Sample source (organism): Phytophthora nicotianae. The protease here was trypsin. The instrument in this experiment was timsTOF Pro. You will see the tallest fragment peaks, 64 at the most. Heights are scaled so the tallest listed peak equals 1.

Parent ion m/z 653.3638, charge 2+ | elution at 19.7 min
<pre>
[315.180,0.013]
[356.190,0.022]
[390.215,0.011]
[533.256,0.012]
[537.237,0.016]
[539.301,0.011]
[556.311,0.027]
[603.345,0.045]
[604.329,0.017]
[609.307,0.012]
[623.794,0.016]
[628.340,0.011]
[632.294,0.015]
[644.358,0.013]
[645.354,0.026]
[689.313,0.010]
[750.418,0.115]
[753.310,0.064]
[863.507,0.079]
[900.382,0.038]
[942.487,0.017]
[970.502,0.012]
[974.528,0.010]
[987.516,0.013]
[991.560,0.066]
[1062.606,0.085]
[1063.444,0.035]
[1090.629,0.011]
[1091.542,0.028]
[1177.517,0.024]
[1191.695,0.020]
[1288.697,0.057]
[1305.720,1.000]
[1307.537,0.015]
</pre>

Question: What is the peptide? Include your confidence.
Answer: DKAQIFGNITAK
ID confidence: 0.99
Other contenders: none found

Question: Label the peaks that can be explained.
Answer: b_5 at 556.311 | y_6 at 603.345 | p-H2O^2 at 644.358 | y_7 at 750.418 | y_8 at 863.507 | b_9-NH3 at 970.502 | y_9-NH3 at 974.528 | b_9 at 987.516 | y_9 at 991.560 | y_10 at 1062.606 | p at 1305.720

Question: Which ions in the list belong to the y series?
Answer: y6, y7, y8, y9 and y10.

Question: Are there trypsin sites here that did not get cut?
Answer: Missed cleavages: 1; C-terminal to K2.